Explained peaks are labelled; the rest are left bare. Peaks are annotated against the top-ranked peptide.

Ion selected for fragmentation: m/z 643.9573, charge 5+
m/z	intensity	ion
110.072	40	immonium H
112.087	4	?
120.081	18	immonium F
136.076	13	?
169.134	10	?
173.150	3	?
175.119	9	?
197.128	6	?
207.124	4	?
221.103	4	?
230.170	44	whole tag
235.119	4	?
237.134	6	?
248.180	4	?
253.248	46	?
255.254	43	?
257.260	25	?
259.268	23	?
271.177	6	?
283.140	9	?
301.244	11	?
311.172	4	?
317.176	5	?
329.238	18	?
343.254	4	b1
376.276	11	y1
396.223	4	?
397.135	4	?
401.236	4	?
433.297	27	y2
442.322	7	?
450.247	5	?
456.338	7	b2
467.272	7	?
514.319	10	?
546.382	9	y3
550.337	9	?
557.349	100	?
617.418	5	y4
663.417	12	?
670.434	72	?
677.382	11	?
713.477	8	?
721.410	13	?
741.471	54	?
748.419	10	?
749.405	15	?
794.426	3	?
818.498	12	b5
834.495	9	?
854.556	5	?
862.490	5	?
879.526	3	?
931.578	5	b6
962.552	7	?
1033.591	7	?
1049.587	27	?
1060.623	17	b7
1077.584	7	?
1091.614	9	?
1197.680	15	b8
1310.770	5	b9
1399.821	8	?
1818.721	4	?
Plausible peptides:
#1 [+229.1629]-LLSQFLEHLVSEGSQDVHVHNALGK[+229.1629]: 0.90
PTMs: a TMT 6/10/11-plex tag on the N-terminus and a TMT 6/10/11-plex tag on K25 | Theoretical neutral mass: 3214.7504 Da | Backbone bonds with an ion: 11 of 24 | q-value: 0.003 | Order not fixed by the main ion series: S3-F5, V10-N21

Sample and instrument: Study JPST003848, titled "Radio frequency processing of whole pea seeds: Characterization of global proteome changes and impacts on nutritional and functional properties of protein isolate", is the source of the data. The sample analysed here came from Lathyrus oleraceus subsp. oleraceus. Experimental condition: material: seed protein isolate. Protease: trypsin. Source instrument: Q Exactive.